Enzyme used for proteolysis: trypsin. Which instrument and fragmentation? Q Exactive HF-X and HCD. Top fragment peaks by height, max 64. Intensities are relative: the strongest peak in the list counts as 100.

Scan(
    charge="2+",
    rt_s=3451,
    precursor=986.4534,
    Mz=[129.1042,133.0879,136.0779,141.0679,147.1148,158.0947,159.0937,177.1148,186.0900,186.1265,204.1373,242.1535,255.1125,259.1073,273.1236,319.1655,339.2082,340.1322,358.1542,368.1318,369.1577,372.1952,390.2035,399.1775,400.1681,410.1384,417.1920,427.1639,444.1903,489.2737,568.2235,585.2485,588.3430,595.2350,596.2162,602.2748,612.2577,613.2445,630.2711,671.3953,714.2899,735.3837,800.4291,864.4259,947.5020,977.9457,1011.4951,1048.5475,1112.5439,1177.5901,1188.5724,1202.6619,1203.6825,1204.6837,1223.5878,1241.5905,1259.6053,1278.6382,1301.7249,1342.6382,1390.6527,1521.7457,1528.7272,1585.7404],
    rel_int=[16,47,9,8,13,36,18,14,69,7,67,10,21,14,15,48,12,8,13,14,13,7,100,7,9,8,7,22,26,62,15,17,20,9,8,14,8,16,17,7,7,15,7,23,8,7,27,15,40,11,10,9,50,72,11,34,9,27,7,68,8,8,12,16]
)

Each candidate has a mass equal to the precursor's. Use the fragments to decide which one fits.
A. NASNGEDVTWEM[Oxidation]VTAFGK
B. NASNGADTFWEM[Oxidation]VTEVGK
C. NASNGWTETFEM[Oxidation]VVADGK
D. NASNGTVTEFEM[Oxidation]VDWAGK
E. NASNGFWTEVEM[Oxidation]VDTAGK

(C)
Matching b and y ions: 7 for A, 9 for B, 18 for C, 7 for D and 7 for E.

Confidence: secure
Peak annotations: 390.2035 = y4; 186.0900 = b2; 1342.6382 = y12; 204.1373 = y2; 489.2737 = y5; 319.1655 = y3; 1112.5439 = y10; 158.0947 = a2; 1241.5905 = y11; 1011.4951 = y9; 1278.6382 = y12-CH4SO; 444.1903 = b5; 864.4259 = y8; 427.1639 = b5-NH3; 255.1125 = b3-H2O; 588.3430 = y6; 159.0937 = immonium W; 630.2711 = b6; 129.1042 = y1-H2O; 1585.7404 = y14; 613.2445 = b6-NH3; 1048.5475 = y10-CH4SO; 273.1236 = b3; 735.3837 = y7; 259.1073 = int. SNG; 602.2748 = a6; 369.1577 = b4-H2O; 358.1542 = int. NGW; 147.1148 = y1; 1528.7272 = y13; 1223.5878 = y11-H2O; 1177.5901 = y11-CH4SO; 947.5020 = y9-CH4SO; 1521.7457 = y14-CH4SO; 612.2577 = b6-H2O; 800.4291 = y8-CH4SO; 372.1952 = y4-H2O; 186.1265 = y2-H2O; 977.9457 = parent-NH3++; 714.2899 = b7-NH3